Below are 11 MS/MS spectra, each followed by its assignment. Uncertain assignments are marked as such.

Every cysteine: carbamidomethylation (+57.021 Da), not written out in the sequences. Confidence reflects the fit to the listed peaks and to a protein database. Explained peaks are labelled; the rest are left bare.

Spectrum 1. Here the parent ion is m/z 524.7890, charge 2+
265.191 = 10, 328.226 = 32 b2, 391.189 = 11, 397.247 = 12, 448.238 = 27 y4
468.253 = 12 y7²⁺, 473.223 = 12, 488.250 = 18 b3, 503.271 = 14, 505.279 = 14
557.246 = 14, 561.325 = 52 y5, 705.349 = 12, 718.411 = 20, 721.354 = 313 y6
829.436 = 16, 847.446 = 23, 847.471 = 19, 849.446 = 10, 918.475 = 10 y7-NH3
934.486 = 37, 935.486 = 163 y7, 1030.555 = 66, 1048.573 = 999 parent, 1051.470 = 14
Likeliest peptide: IK(hib)CLATEK
Est. probability: 90%
Share of listed intensity explained: 84%
From protein: Ubiquitin carboxyl-terminal hydrolase 5 (Usp5, P56399)

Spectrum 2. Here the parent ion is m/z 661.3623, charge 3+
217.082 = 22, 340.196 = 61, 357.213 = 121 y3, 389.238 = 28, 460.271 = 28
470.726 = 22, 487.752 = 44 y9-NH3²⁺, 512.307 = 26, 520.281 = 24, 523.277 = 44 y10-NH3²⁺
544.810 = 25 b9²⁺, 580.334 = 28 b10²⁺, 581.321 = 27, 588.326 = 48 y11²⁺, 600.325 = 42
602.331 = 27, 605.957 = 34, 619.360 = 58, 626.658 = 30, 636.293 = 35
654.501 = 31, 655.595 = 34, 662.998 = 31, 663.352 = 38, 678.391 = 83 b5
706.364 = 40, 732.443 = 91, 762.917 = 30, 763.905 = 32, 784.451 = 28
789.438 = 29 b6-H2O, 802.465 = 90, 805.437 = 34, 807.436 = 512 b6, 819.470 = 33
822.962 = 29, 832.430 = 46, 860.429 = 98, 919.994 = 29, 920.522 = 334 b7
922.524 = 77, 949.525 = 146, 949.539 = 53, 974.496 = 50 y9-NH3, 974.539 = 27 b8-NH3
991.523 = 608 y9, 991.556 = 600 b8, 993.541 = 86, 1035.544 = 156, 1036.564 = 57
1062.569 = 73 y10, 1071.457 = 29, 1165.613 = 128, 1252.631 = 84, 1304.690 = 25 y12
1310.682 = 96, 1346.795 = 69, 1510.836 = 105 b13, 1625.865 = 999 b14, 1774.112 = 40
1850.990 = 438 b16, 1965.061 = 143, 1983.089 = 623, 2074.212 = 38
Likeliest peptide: HQK(hib)VVEIAPATHLDPQL
Est. probability: 90%
Share of listed intensity explained: 58%
Specificity: one end was not made by the enzyme

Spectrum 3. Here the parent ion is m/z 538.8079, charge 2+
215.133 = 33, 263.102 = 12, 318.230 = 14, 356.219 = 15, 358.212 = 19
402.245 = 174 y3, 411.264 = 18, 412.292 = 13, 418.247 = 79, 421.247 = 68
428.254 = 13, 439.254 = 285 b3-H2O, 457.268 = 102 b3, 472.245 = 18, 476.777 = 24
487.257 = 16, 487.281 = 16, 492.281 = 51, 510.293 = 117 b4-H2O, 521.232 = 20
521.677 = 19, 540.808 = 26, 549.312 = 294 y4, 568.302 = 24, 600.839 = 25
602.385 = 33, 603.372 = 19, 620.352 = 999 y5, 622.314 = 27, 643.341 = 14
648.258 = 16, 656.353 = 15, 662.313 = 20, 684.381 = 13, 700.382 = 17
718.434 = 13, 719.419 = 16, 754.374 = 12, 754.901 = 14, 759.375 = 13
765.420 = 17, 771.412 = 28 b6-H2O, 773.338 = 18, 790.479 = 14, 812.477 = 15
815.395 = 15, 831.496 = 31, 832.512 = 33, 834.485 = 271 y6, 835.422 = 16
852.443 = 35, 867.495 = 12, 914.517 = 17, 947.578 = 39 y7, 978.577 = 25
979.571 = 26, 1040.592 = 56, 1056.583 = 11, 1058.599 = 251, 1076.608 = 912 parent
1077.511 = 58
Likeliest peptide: ELK(hib)AFNIR
Est. probability: 90%
Share of listed intensity explained: 69%
From protein: DNA damage-binding protein 1 (Ddb1, Q3U1J4)

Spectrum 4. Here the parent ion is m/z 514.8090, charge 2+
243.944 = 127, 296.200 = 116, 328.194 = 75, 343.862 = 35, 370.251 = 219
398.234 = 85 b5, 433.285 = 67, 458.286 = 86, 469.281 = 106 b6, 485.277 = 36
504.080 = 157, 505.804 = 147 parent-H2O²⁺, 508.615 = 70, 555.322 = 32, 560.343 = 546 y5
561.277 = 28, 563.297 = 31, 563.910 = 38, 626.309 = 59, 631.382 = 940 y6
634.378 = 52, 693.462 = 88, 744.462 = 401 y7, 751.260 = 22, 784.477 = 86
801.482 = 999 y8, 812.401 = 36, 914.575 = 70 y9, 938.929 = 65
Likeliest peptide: GGLGLAGAK(hib)AK
Est. probability: 65%
Alternatives: GGLGLAGAKAK(hib) (prob. 25%)
The doubt is over which residue is modified.
From protein: Cytochrome b-c1 complex subunit 2, mitochondrial (Uqcrc2, Q9DB77)

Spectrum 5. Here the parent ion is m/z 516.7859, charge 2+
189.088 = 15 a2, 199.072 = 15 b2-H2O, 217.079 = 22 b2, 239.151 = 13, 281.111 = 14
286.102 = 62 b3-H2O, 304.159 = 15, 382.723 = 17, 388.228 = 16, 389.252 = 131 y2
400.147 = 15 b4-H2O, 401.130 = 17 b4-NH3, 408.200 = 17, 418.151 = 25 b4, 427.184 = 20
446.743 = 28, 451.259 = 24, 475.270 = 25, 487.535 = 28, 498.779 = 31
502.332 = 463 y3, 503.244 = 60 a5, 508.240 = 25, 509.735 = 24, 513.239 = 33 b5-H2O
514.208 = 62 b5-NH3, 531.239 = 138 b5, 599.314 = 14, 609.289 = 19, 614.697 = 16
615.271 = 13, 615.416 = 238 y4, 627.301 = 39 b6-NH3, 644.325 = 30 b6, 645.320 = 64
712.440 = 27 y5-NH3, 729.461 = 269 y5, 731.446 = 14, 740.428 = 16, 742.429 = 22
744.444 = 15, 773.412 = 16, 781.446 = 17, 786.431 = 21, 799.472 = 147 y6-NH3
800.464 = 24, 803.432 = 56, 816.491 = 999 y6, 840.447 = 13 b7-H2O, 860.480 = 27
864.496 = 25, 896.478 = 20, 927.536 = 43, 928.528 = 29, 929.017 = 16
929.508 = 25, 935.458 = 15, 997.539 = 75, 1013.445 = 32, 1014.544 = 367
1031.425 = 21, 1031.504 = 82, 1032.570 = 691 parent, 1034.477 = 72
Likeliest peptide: DTSNLLK(hib)R
Est. probability: 90%
Share of listed intensity explained: 70%
From protein: Cysteine sulfinic acid decarboxylase (Csad, Q9DBE0)

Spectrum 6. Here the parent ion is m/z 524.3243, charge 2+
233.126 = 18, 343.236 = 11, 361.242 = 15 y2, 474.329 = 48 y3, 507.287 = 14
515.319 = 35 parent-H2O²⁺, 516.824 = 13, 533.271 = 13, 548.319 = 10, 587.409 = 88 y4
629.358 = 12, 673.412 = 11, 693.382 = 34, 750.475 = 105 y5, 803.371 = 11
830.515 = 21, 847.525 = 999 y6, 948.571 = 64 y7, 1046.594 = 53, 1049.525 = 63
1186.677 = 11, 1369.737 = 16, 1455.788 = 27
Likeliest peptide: VTPYILK(hib)K
Est. probability: 85%
Share of listed intensity explained: 80%
From protein: Mitochondrial import receptor subunit TOM5 homolog (Tomm5, B1AXP6)

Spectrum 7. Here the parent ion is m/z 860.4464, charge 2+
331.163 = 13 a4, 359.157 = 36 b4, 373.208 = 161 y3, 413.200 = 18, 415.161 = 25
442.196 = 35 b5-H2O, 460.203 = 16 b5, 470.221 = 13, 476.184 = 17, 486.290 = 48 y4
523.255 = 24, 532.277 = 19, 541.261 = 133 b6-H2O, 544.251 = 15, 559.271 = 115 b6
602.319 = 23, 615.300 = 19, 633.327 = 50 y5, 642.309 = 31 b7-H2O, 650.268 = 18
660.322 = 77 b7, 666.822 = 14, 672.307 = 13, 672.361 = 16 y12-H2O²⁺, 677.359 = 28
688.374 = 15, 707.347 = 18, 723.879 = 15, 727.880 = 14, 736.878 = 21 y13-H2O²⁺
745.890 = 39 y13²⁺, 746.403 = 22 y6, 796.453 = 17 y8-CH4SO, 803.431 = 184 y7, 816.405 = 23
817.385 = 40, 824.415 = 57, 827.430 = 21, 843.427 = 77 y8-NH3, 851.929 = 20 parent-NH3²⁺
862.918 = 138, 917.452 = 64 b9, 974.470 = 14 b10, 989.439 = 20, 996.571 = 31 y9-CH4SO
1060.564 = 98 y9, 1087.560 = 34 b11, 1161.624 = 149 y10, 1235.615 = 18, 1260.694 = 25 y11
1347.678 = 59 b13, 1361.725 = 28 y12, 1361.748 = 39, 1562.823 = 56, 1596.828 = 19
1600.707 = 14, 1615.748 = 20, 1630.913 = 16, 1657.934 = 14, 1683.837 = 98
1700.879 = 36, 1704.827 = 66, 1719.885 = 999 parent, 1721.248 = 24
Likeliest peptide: SAAETVTK(lac)GGIM(ox)LPEK
Est. probability: 90%
Share of listed intensity explained: 72%

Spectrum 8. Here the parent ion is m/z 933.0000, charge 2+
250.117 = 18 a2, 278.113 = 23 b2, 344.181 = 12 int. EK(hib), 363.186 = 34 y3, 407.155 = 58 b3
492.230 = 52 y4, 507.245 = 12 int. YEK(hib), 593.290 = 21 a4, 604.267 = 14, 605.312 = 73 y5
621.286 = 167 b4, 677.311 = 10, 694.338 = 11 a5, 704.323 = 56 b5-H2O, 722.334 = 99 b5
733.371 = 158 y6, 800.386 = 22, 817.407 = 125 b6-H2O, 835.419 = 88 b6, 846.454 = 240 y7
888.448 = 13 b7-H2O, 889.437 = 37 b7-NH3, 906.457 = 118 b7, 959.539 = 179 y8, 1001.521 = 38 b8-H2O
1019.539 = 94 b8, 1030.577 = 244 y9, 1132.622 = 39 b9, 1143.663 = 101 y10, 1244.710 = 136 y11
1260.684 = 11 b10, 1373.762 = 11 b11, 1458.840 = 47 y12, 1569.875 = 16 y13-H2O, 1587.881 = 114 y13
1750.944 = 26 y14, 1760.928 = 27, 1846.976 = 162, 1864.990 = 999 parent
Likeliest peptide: NYEK(hib)TLAILQIESEK
Est. probability: 90%
Share of listed intensity explained: 94%
From protein: NADH dehydrogenase [ubiquinone] 1 beta subcomplex subunit 5, mitochondrial (Ndufb5, Q9CQH3)

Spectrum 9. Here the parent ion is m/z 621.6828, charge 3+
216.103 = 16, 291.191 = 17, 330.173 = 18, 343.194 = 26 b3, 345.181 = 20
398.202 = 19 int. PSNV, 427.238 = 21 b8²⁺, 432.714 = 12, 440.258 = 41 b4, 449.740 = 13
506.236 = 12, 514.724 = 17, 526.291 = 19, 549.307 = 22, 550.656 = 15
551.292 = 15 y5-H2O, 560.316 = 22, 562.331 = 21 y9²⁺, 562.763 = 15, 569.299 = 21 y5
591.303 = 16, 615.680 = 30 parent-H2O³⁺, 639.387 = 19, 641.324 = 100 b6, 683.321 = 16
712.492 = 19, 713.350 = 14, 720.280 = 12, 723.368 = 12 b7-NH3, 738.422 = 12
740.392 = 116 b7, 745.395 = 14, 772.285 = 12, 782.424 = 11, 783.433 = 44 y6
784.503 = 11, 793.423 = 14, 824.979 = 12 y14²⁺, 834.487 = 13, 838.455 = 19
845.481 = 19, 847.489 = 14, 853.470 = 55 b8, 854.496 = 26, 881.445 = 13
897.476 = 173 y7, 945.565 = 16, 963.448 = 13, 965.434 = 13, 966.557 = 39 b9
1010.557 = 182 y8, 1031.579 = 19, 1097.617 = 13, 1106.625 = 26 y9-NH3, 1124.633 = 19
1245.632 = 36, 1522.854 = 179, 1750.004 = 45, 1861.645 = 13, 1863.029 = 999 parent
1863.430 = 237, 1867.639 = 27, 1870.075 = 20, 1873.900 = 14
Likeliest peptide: DVKPSNVLINK(hib)EGHVK
Est. probability: 90%
Share of listed intensity explained: 63%
From protein: Dual specificity mitogen-activated protein kinase kinase 3 (Map2k3, O09110)

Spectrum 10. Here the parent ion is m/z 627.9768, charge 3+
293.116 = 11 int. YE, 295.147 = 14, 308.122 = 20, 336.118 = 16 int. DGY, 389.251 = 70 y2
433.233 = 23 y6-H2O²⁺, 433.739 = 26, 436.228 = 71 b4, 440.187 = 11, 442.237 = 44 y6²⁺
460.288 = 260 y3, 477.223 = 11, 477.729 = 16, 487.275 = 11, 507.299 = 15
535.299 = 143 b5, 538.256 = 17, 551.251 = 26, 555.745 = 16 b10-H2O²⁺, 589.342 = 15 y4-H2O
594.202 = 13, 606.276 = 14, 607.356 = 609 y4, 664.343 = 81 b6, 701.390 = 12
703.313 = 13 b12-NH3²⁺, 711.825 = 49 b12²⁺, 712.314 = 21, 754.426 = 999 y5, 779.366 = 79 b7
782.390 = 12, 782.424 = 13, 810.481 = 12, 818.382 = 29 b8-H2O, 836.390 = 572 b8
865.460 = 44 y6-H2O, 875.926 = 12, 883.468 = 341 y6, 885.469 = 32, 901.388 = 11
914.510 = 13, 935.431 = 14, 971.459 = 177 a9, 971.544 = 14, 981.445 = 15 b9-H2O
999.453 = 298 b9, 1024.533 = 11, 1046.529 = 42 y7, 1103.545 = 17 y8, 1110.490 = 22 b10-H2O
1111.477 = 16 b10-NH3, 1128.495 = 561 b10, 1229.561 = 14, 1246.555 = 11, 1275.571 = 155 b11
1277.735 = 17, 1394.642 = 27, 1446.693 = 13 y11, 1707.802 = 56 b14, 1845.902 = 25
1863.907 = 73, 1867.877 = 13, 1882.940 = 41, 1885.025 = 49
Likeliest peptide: AHQVVEDGYEFFAK(hib)R
Est. probability: 90%
Share of listed intensity explained: 88%

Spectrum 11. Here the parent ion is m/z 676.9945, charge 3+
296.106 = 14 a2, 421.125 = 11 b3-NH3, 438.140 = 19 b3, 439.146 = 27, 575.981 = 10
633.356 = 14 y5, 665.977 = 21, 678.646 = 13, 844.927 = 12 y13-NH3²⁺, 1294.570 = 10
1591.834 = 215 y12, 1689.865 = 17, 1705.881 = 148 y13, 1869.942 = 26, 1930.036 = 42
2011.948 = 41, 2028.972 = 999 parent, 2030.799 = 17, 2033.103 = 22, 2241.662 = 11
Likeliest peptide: CYNPDFEK(hib)QKPEFLK
Est. probability: 25%
Alternatives: CYNPDFEKQK(hib)PEFLK (prob. 15%)
The doubt is over which residue is modified.

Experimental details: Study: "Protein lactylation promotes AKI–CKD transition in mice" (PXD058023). The sample under study is from Mus musculus. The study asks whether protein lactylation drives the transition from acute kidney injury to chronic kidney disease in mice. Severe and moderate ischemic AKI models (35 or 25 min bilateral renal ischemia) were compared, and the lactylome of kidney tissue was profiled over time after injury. The peptides come from proteins digested with trypsin. The data come from timsTOF Pro. Peaks come from MaxQuant's processed lists, in which most multiply charged fragments are given as 1+.